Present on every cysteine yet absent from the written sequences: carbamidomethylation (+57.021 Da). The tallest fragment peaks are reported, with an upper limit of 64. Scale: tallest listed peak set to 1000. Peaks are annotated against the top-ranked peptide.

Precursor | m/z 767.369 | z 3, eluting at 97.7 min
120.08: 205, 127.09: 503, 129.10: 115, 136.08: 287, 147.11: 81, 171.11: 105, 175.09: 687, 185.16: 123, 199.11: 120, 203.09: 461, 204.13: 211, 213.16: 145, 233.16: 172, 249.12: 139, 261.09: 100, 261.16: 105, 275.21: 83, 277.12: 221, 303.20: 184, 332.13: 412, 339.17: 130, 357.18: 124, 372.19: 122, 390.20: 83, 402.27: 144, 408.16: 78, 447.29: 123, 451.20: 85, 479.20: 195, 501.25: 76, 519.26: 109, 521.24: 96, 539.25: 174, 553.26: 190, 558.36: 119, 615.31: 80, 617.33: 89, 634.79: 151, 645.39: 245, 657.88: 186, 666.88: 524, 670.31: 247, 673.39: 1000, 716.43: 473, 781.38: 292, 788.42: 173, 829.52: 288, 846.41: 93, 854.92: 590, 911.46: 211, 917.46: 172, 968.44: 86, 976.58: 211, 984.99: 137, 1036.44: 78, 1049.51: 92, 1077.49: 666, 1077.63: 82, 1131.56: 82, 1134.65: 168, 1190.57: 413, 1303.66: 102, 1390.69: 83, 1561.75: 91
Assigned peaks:
mz,ion
147.11,y1 +K
275.21,y2 +K
447.29,y4 +TA
673.39,y6 +PE
788.42,y7 +D
917.46,y8 +E
1077.49,y9 +C
539.25,y9++
1190.57,y10 +I
1303.66,y11 +L
1390.69,y12 +S
1561.75,y14 +GN
781.38,y14++
854.92,y15++ +F
911.46,y16++ +I
984.99,y17++ +F
1049.51,y18++ +E
203.09,b2 +AM
332.13,b3 +E
479.20,b4 +F
129.10,y1-H2O
846.41,y15-NH3++
175.09,a2
451.20,a4
233.16,FI-CO internal
249.12,EF-CO internal
261.09,ME internal
261.16,FI internal
277.12,EF internal
372.19,GNSL internal
390.20,EFI internal
408.16,MEF internal
120.08,immonium F
Peptide: AMEFIFGNSLICEDPETAKK
Assignment confidence: confident
Molecular formula: C101H158N24O33S2; Bond coverage: 15 of 19; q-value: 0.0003; From protein: Structural maintenance of chromosomes protein 2 (SMC2, P38989); Residues: 621-640; Organism: Saccharomyces cerevisiae

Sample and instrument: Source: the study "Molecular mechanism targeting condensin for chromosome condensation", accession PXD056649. Species sampled: Saccharomyces cerevisiae. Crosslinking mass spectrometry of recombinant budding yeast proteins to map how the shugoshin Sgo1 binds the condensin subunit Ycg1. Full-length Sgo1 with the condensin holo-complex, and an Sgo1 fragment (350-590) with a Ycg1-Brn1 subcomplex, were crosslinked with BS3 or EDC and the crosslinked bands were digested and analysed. Conditions of this sample: material: recombinant full-length Sgo1 with condensin holo-complex; treatment: BS3 crosslinking; extract: gel band, GluC then trypsin digest. The protease used was trypsin. Spectra from Orbitrap Fusion Lumos.